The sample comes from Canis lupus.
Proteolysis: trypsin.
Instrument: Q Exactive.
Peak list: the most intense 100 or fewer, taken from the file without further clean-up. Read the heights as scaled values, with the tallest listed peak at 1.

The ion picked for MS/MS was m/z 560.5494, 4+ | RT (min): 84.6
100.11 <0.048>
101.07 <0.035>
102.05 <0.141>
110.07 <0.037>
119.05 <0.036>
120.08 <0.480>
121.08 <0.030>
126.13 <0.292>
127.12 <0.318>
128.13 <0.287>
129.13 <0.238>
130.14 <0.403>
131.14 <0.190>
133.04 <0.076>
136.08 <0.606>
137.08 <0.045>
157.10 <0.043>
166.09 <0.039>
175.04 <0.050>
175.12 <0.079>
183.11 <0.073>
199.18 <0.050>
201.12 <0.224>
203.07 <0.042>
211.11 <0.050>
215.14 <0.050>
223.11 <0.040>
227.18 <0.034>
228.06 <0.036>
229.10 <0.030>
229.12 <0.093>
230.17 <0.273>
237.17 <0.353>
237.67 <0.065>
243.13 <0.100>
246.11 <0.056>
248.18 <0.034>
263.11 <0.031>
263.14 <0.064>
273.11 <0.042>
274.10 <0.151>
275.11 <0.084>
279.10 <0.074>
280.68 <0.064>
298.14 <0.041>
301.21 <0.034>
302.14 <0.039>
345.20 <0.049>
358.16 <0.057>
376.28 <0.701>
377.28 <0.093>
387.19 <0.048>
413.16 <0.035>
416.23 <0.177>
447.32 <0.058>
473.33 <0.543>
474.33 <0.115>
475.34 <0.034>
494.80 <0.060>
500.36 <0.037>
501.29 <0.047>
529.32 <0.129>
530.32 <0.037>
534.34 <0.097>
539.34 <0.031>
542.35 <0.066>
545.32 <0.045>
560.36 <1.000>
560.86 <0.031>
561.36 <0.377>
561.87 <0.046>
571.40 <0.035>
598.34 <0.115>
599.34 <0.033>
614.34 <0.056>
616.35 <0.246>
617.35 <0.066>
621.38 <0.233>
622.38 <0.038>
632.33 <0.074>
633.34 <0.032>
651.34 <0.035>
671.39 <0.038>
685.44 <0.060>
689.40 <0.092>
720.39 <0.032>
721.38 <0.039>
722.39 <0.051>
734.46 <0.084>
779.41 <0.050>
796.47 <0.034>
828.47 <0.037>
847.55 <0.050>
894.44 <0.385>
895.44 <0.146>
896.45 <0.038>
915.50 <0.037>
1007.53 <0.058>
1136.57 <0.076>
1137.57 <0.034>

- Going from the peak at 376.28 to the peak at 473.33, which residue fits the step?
  The interval measures 97.05 and matches proline (P), residue mass 97.05.

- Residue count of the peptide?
  Residues: 16.

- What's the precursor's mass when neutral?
  Subtract 1.00728 from the m/z and multiply the result by 4: 2238.168 Da.

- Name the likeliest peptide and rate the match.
  * [+229.1629]-ADLSYDIEVSDLESPK[+229.1629] (prob. 99%)

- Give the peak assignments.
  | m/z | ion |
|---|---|
| 376.28 | y1 |
| 473.33 | y2 |
| 237.17 | y2(2+) |
| 280.68 | y3(2+) |
| 689.40 | y4 |
| 301.21 | b1 |
| 416.23 | b2 |
| 529.32 | b3 |
| 616.35 | b4 |
| 779.41 | b5 |
| 894.44 | b6 |
| 1007.53 | b7 |
| 1136.57 | b8 |
| 542.35 | y3-H2O |
| 671.39 | y4-H2O |
| 598.34 | b4-H2O |
| 183.11 | internal-LS-H2O |
| 201.12 | internal-LS |
| 203.07 | internal-SD |
| 215.14 | internal-IE-CO |
| 229.12 | internal-DL |
| 243.13 | internal-IE |
| 279.10 | internal-YD |
| 302.14 | internal-VSD |
| 358.16 | internal-DIE |
| 102.05 | E immonium |
| 136.08 | Y immonium |
| 230.17 | intact tag |
| 126.13 | reporter |
| 127.12 | reporter |
| 128.13 | reporter |
| 129.13 | reporter |
| 130.14 | reporter |
| 131.14 | reporter |
| 137.08 | Y immonium 13C |
| 237.67 | y2(2+) 13C |
| 377.28 | y1 13C |
| 474.33 | y2 13C |
| 475.34 | y2 13C2 |
| 530.32 | b3 13C |
| 599.34 | b4-H2O 13C |
| 617.35 | b4 13C |
| 895.44 | b6 13C |
| 896.45 | b6 13C2 |
| 1137.57 | b8 13C |

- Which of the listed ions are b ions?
  b1, b2, b3, b4, b5, b6, b7 and b8.